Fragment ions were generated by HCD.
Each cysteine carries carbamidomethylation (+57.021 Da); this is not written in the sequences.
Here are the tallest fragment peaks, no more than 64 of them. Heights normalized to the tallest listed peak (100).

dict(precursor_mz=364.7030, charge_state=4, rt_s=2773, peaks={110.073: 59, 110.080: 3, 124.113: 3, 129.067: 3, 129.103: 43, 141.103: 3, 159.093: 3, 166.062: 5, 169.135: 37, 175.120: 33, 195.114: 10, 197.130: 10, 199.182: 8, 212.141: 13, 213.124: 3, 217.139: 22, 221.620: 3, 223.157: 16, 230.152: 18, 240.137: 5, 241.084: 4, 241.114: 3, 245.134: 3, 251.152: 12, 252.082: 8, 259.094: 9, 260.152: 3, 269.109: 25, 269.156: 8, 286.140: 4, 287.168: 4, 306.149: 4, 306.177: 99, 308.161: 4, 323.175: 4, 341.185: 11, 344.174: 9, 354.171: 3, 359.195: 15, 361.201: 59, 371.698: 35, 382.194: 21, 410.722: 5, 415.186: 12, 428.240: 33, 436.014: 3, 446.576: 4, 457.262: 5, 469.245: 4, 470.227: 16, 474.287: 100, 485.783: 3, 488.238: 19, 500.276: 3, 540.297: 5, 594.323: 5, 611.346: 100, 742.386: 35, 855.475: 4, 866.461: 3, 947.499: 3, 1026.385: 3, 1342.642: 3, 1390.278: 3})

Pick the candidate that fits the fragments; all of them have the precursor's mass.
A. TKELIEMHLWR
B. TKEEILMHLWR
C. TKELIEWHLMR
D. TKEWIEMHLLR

Selected: B, TKEEILMHLWR.

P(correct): 0.98
Annotated peaks: Imm-H = 110.073, Imm-W = 159.093, y1 = 175.120, b2-H2O = 212.141, b2-NH3 = 213.124, internal-LM-CO = 217.139, internal-HL-CO = 223.157, b2 = 230.152, internal-EE-H2O = 241.084, internal-MH-CO = 241.114, internal-LM = 245.134, internal-HL = 251.152, internal-EE = 259.094, internal-MH = 269.109, y4++ = 306.177, b3-H2O = 341.185, y2-NH3 = 344.174, b3 = 359.195, y2 = 361.201, y5++ = 371.698, internal-LMH = 382.194, y6++ = 428.240, y3-NH3 = 457.262, b4-H2O = 470.227, y3 = 474.287, b4 = 488.238, internal-KEEI = 500.276, y8-H2O++ = 540.297, y4-NH3 = 594.323, y4 = 611.346, y5 = 742.386, y6 = 855.475